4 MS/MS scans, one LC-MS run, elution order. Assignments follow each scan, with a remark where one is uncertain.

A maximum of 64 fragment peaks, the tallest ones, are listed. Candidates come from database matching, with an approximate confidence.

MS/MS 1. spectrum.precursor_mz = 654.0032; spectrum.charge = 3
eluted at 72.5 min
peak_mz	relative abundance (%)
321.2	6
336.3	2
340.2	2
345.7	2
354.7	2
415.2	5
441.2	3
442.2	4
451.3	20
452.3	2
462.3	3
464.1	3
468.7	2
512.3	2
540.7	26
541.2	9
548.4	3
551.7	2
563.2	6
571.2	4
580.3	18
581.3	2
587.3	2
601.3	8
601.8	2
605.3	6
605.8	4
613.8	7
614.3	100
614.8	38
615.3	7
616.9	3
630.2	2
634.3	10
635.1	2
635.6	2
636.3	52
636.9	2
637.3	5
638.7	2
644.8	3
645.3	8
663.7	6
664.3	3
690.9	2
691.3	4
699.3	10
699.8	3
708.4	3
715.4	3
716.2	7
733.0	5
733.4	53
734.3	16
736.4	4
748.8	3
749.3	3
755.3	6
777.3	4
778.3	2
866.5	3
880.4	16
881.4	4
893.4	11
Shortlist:
- YDGQVAVFGSDLQEK(+304.21) (99%)
Mass error: -1.7 ppm; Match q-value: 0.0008; Protein match: Ubiquitin-like modifier-activating enzyme 1 (UBA1, P22314)
Interpreted peaks: y8++ (614.3), b7 (733.4), y7++ (540.7), y1 (451.3), y2 (580.3), b7 isotope (734.3), b8 (880.4), b6 (634.3), y10++ (699.3), b5 (563.2), b8 isotope (881.4), y3 (708.4), b4 (464.1), y1 isotope (452.3), b6 isotope (635.1), y2 isotope (581.3)

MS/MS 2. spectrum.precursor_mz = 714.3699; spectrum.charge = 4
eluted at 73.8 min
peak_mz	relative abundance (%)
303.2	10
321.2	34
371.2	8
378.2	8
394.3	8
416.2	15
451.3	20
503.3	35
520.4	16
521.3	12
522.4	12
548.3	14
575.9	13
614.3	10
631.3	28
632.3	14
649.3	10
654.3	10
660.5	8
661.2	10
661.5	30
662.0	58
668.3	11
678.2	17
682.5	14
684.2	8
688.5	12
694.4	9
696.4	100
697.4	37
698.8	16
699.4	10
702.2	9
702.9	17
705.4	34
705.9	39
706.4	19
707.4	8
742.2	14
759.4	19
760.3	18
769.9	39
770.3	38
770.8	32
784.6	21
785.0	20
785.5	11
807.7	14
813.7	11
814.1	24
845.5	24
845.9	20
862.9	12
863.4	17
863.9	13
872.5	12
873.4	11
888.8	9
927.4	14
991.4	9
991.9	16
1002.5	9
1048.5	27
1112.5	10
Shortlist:
- (+304.21)-QNK(+304.21)DDEAEWQELQQSIQR selected as M+1 (65%)
- (+304.21)-QN(+0.98)K(+304.21)DDEAEWQELQQSIQR (25%)
Protein match: Translocation protein SEC63 homolog (SEC63, Q9UGP8)
Interpreted peaks for the leading candidate: y16+++ or b8++ (769.9), b7++ (705.9), y4 (503.3), y5 (631.3), y6 (759.4), y3 (416.2), y5 isotope (632.3), y7 (872.5), b9++ (862.9), y2 (303.2), b13++ or y9-NH3 (1112.5)

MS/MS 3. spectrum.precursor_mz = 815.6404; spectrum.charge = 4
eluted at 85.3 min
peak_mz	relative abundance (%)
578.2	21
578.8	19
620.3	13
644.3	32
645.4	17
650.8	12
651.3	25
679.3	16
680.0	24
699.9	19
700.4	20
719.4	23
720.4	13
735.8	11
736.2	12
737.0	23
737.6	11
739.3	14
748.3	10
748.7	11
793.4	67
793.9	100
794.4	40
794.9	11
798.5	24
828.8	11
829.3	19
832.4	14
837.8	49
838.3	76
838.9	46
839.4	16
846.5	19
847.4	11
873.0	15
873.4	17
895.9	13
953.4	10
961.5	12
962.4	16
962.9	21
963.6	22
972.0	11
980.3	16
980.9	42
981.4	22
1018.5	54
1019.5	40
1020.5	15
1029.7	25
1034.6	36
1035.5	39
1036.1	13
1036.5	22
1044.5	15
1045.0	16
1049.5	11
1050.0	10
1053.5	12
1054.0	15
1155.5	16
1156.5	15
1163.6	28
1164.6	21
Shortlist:
- (+304.21)-WEVISDEHGIDPTGTYHGDSDLQLDR (99%)
Mass error: -2.0 ppm; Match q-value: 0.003; Protein match: Tubulin beta chain (TUBB, P07437)
Interpreted peaks: b11++ (793.9), y15++ (838.3), y9 (1018.5), y18++ (980.9), y9 isotope (1019.5), b6 (1034.6), y5 (644.3), b7 (1163.6), b3 (719.4), b7 isotope (1164.6), y7 (846.5), y5 isotope (645.4), y10 (1155.5), b9++ (679.3), b4 (832.4), b2 (620.3), b3 isotope (720.4), y8 (961.5), y7 isotope (847.4)

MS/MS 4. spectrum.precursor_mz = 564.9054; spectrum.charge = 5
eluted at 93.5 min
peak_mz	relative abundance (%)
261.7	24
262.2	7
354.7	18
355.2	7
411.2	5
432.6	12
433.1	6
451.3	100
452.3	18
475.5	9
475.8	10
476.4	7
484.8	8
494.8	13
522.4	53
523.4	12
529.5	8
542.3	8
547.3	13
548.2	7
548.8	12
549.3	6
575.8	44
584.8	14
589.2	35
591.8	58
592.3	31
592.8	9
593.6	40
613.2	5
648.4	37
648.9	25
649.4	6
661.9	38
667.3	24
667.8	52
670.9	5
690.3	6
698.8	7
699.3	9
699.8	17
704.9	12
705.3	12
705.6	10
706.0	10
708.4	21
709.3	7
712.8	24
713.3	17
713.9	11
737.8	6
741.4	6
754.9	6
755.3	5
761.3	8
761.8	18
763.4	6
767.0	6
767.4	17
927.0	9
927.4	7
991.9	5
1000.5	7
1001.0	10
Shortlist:
- (+304.21)-LGEHNIDVLEGNEQFIN(+0.98)AAK(+304.21) (95%)
Mass error: -1.6 ppm; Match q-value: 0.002; Protein match: Trypsin (P00761)
Interpreted peaks: y1 (451.3), b8++ (591.8), y2 (522.4), y3 (593.6), b9++ (648.4), y2++ (261.7), b10++ (712.8), y4 (708.4), y1 isotope (452.3), y4++ (354.7), y7++ (548.8), y2 isotope (523.4), b15++ (1001.0), y10++ (699.3), b2 (475.5), y14++ or b14++ (927.0), b7++ (542.3), y4 isotope (709.3), y11++ (763.4), y5++ (411.2)

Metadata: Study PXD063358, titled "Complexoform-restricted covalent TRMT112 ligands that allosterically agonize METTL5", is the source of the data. This sample is of Homo sapiens origin. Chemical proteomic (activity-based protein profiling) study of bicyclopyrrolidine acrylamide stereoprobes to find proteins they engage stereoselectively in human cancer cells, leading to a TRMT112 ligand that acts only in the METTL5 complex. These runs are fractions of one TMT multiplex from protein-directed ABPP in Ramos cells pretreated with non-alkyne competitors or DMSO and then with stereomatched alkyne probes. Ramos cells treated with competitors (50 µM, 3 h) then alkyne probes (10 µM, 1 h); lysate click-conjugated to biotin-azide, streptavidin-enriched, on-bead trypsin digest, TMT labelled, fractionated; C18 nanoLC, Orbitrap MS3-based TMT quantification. Sample conditions: strain: Ramos; material: cells; extract: streptavidin enrichment of probe-labelled proteins (protein-directed ABPP); method: TMT multiplex, MS3, Orbitrap; multiplexed conditions: DMSO or competitors FWG-1A, FWG-1B, FWG-2A, FWG-2B (50 µM, 3 h) followed by alkyne probes FWG-3A, FWG-3B, FWG-4A, FWG-4B (10 µM, 1 h); fraction: 05. Enzyme used for proteolysis: trypsin. Fragmentation was done with CID. Expect fragment mass errors of up to 0.5 m/z.